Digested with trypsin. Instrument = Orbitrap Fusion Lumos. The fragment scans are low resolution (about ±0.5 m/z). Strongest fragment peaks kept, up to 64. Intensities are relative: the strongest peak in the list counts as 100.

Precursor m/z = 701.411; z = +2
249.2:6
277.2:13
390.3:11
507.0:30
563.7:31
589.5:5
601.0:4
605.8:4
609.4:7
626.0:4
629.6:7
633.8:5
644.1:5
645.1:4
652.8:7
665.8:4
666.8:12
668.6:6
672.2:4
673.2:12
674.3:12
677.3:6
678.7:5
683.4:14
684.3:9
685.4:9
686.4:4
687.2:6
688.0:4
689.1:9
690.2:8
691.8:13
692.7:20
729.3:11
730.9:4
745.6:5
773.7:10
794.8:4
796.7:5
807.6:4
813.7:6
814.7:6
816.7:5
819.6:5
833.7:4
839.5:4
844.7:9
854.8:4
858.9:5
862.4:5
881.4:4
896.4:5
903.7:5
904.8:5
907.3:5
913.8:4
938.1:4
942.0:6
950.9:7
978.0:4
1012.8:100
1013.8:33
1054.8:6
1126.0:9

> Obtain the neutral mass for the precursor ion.
1400.807 Da, where the mass equals 2 times (m/z − 1.00728).

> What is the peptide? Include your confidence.
LYLPAAALQINSK
P(correct): 99%
Other candidates: none

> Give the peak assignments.
589.5 is y5; 773.7 is y7; 844.7 is y8; 1012.8 is y10; 507.0 is y10^2+; 1126.0 is y11; 563.7 is y11^2+; 277.2 is b2; 390.3 is b3; 629.6 is b6; 813.7 is b8; 1054.8 is b10; 685.4 is y6-NH3; 249.2 is a2; 692.7 is precursor-H2O^2+; 686.4 is y6-NH3 13C; 1013.8 is y10 13C